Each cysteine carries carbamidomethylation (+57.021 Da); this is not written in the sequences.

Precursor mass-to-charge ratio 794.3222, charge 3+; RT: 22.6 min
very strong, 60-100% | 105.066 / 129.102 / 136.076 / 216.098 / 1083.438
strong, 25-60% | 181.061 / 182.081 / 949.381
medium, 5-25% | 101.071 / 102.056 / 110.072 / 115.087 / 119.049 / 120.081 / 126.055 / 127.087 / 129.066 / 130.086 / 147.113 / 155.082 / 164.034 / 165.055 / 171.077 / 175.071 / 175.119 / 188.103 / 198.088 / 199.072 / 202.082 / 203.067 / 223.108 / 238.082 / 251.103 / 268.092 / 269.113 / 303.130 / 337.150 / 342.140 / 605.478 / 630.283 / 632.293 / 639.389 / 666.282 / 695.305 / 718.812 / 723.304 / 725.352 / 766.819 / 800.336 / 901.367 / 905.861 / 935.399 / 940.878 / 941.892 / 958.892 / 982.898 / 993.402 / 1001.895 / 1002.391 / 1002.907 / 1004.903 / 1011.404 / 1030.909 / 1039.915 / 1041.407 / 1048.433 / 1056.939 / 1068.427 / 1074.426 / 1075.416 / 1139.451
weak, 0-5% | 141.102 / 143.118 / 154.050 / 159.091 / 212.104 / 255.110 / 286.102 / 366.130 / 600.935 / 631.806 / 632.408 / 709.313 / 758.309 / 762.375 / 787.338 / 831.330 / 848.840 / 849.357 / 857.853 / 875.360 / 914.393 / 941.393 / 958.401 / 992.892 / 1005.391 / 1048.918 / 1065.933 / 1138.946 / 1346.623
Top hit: SQSGGYSDRSSGGSYRDSYDSY
Chance of being right: 90%
Formula: C97H137N29O42; Precursor mass error: -1.2 ppm; Cleavages seen: 10 of 21; Order not fixed by the main ion series: S1-Q2, R9-S14, Y15-D20
Identified fragments: 101.071 is imm. Q; 136.076 is imm. Y; 182.081 is y1; 188.103 is a2; 198.088 is b2-H2O; 199.072 is b2-NH3; 202.082 is internal SGG; 216.098 is b2; 251.103 is y2-H2O; 269.113 is y2; 286.102 is b3-NH3; 303.130 is b3; 342.140 is b4-H2O; 366.130 is y3-H2O; 800.336 is y14²⁺; 848.840 is y15-H2O²⁺; 857.853 is y15²⁺; 901.367 is y16²⁺; 982.898 is y17²⁺; 1011.404 is y18²⁺; 1030.909 is y19-H2O²⁺; 1039.915 is y19²⁺; 1068.427 is y8; 1074.426 is y20-H2O²⁺; 1083.438 is y20²⁺; 1138.946 is y21-NH3²⁺; 1139.451 is y21-NH3²⁺+i

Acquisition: The sample derives from Homo sapiens. Sample details: material: peripheral blood mononuclear cells; treatment: untreated control; extract: nuclear proteins; method: Q Exactive LC-MS/MS. Which fragmentation method? HCD.